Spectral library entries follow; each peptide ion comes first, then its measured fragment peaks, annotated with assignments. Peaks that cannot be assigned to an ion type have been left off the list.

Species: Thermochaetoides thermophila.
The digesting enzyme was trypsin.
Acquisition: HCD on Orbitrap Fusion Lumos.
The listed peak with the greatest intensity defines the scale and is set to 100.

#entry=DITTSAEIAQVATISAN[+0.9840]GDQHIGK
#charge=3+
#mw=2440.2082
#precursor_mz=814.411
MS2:
185.092 = 10% "int TT-H2O" / 200.103 = 10% "int AQ" / 201.123 = 100% "a2+" / 203.104 = 4% "int TT" / 204.134 = 8% "y2+" / 229.118 = 35% "b2+" / 288.119 = 8% "int SAE" / 299.171 = 7% "int AQV" / 312.156 = 10% "b3-H2O+" / 330.166 = 11% "b3+"
385.208 = 6% "int AEIA" / 389.168 = 6% "int TSAE" / 413.202 = 12% "b4-H2O+" / 454.278 = 7% "y4+" / 571.275 = 6% "b6-H2O+" / 582.334 = 9% "y5+" / 754.383 = 16% "y7+" / 862.449 = 6% "y17++" / 869.413 = 32% "y8+" / 940.448 = 20% "y9+"
1027.479 = 51% "y10+" / 1140.567 = 18% "y11+" / 1241.615 = 28% "y12+" / 1294.639 = 10% "y13-H2O+" / 1312.649 = 36% "y13+" / 1411.712 = 12% "y14+" / 1539.773 = 5% "y15+" / 1610.807 = 6% "y16+"
//
Match confidence: near certain, 99%

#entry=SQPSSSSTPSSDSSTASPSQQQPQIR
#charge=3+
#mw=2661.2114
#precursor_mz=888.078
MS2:
185.091 = 10% "int PS" / 199.071 = 4% "b2-NH3+" / 216.097 = 31% "b2+" / 254.113 = 8% "int PSS-H2O" / 257.125 = 3% "int QQ" / 272.124 = 5% "int PSS" / 295.140 = 5% "b3-H2O+" / 313.150 = 8% "b3+" / 387.150 = 4% "int PSSD" / 400.182 = 4% "b4+"
441.208 = 4% "int PSQQ" / 474.181 = 4% "int PSSDS" / 487.212 = 5% "b5+" / 496.286 = 4% "y4-NH3+" / 513.313 = 74% "y4+" / 541.290 = 26% "y9++" / 547.236 = 11% "int PSSSST" / 569.268 = 7% "int PSQQQ" / 584.807 = 11% "y10++" / 641.371 = 17% "y5+"
644.253 = 9% "b7-NH3+" / 744.315 = 7% "b8-H2O+" / 762.325 = 9% "b8+" / 769.430 = 20% "y6+" / 880.465 = 6% "y7-NH3+" / 897.486 = 9% "y7+" / 950.950 = 7% "y18++" / 984.519 = 14% "y8+" / 1064.553 = 5% "y9-NH3+" / 1081.573 = 100% "y9+"
1151.576 = 4% "y10-NH3+" / 1168.604 = 40% "y10+" / 1239.640 = 13% "y11+" / 1340.692 = 4% "y12+"
//
Match confidence: near certain, 99%